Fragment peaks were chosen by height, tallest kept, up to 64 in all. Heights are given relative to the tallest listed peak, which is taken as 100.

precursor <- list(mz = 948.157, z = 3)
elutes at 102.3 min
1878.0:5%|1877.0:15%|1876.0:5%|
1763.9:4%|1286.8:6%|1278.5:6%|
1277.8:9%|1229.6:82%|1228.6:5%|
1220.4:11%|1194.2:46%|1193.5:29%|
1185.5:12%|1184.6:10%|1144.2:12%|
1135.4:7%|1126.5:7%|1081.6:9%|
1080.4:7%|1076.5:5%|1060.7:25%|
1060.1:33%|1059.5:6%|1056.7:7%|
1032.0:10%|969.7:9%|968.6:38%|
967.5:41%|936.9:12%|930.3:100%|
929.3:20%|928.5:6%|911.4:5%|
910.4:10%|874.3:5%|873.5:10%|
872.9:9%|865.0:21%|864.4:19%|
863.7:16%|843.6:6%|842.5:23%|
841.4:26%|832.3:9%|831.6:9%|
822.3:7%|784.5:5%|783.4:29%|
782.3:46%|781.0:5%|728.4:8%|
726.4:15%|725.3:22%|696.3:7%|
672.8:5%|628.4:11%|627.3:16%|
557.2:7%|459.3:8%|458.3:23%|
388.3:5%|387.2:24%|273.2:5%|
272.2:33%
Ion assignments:
y(2) +PR: 272.2
y(3) +D: 387.2
y(4) +A: 458.3
y(5) +V: 557.2
y(7) +PA: 725.3
y(8) +G: 782.3
y(9) +Q: 910.4
y(10) +G: 967.5
y(11) +I: 1080.4
b(4): 627.3
b(5) +T: 728.4
b(6) +L: 841.4
b(7) +S: 928.5
b(8) +Q: 1056.7
b(10)^2+ +QC[Carbamidomethyl]: 672.8
b(12)^2+ +TD: 781.0
b(13)^2+ +T: 831.6
b(15) +TI: 1876.0
b(18)^2+ +GQG: 1059.5
b(22)^2+: 1228.6
b(13)-18^2+: 822.3
b(14)-18^2+: 872.9
y(23)^2+ or b(21)^2+: 1193.5
y(3) iso1: 388.3
y(4) iso1: 459.3
y(8) iso1: 783.4
y(9) iso1: 911.4
Top candidate: [TMT6plex]-VQAVTLSQQC[Carbamidomethyl]TDTTIGQGPAVADPR
Confidence in the match: high, 99%
Modified residues: a TMT 6/10/11-plex tag on the N-terminus and carbamidomethylation on C10; Formula: C116[13C]4H201N34[15N]O42S; Calculated monoisotopic mass: 2841.4494 Da; Bonds covered: 17 of 24; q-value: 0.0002; Protein: F-box domain-containing protein (PAPYR_3496, A0ABQ8UMQ5); Residues whose order the peaks leave open: V1-V4, Q9-C10, T11-D12, P19-A20, P24-R25

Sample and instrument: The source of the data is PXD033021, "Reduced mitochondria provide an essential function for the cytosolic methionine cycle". The sample was obtained from Paratrimastix pyriformis. Differential centrifugation fractions (9 pellets plus cytosol); SP3 trypsin digestion; TMT10plex labelling; pooled and high-pH reversed-phase fractionated into 8 fractions; nanoLC on 50 cm EASY-Spray column, Orbitrap Fusion SPS-MS3. Sample details: material: cells; tmt channels: differential centrifugation subcellular fractions (LOPIT). The peptides result from digestion with trypsin. Instrument: Orbitrap Fusion, CID. Expect fragment mass errors of up to 0.5 m/z.